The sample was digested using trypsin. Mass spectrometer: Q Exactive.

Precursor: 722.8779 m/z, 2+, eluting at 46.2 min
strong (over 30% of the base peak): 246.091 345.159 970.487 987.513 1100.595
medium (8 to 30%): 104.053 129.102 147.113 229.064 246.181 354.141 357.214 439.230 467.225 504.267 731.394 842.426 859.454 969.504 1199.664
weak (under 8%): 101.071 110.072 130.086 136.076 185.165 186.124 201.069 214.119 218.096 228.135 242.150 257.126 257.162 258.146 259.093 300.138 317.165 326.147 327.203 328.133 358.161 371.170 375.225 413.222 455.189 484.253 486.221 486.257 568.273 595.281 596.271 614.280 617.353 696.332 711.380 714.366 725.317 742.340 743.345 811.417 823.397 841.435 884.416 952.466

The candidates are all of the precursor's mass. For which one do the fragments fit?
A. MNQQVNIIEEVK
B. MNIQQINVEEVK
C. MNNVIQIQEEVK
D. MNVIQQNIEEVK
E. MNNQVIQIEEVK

Select D (MNVIQQNIEEVK).

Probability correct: 99%
Explained peaks:
- imm Q, 101.071
- imm M, 104.053
- y1-H2O, 129.102
- y1-NH3, 130.086
- y1, 147.113
- int. NV-CO, 186.124
- int. NV, 214.119
- a2, 218.096
- int. NI, 228.135
- b2-NH3, 229.064
- int. IQ, 242.150
- b2, 246.091
- y2, 246.181
- int. QQ, 257.126
- int. EE, 259.093
- a3, 317.165
- int. NVI, 327.203
- b3-NH3, 328.133
- b3, 345.159
- y3-H2O, 357.214
- int. EEV, 358.161
- int. QQN, 371.170
- y3, 375.225
- int. IQQN, 484.253
- int. NIEE, 486.221
- y4-H2O, 486.257
- y4, 504.267
- y5, 617.353
- b6, 714.366
- y6, 731.394
- y7-H2O, 841.435
- y7-NH3, 842.426
- y7, 859.454
- y8-H2O, 969.504
- y8-NH3, 970.487
- y8, 987.513
- y9, 1100.595
- y10, 1199.664
Probable second peptide in the scan: TSHEIQKVEEVSYEVMQK/3 at m/z 722.03, with b3 326.147, b4 455.189, b5 568.273, b6 696.332, y7 884.416